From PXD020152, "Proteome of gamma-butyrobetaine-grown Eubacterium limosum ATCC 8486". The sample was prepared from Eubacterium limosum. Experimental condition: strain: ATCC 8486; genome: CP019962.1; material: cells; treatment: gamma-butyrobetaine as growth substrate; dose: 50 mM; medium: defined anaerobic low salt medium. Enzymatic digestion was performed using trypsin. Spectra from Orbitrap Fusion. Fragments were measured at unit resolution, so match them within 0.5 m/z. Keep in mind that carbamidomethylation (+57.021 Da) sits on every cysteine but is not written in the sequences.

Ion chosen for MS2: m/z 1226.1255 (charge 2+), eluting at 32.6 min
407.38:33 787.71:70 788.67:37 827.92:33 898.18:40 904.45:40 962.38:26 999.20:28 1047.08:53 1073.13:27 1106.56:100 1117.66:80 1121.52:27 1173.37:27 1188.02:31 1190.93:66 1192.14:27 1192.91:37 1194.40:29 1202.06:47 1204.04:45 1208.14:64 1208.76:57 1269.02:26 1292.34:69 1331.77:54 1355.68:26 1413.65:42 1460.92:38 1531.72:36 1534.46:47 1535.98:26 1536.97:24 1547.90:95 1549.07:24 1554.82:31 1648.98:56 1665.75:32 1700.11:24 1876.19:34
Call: KPDVYSITSETLSNEPIGITMR
Confidence in the match: 0.90
Modified residues: none
Calculated mass: 2450.2363 Da
Share of listed intensity explained: 31%
Bond coverage: 8 of 21
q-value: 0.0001
From protein: Basic amino acid ABC transporter substrate-binding protein (B2M23_17540, A0AAC9W4E4)
Location: 206-227
Organism: Eubacterium limosum
Assigned peaks: y3+ (407.38), y7+ (787.71), y7+ isotope (788.67), y10+ (1117.66), y12+ (1331.77), y13+ (1460.92), b14+ (1535.98), b14+ isotope (1536.97), y14+ (1547.90), y14+ isotope (1549.07), y15+ (1648.98)